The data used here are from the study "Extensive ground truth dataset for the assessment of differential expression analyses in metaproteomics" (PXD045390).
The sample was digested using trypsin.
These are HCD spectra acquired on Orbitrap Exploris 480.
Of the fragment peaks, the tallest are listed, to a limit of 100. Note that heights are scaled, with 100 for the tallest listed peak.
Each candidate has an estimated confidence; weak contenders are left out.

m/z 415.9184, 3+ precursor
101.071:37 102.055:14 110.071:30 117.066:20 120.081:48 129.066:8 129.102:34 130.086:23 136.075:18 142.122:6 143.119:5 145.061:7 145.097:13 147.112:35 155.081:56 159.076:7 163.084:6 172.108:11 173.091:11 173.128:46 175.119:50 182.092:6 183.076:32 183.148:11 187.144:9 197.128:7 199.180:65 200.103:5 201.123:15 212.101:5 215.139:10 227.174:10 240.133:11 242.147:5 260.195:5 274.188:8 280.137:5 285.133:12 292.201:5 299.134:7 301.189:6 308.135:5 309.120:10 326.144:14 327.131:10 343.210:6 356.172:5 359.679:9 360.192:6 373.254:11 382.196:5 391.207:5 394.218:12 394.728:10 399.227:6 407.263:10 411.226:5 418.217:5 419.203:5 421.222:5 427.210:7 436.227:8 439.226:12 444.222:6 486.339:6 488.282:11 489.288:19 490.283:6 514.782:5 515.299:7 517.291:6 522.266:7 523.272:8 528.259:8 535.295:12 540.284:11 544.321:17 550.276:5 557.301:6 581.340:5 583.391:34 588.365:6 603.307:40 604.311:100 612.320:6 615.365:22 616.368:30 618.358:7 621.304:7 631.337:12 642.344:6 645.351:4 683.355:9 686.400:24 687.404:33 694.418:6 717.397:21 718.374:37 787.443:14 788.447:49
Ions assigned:
ion	m/z
y1 +R	175.119
y2 +V	274.188
y3 +V	373.254
y4 +I	486.339
y5 +P	583.391
y5 2+	292.201
b4	436.227
b5 +V	535.295
y6-NH3	694.418
b4-H2O	418.217
b4-NH3	419.203
b5-H2O	517.291
b6-H2O	645.351
a1	101.071
H immonium	110.071
Candidate: QHGIVQPIVVR - almost certain, 99%
Modifications: none; Calculated mass: 1244.7353 Da; Share of listed intensity explained: 15%; Precursor neutral mass: 1244.733 Da; Order not shown by the fragments: Q1-I4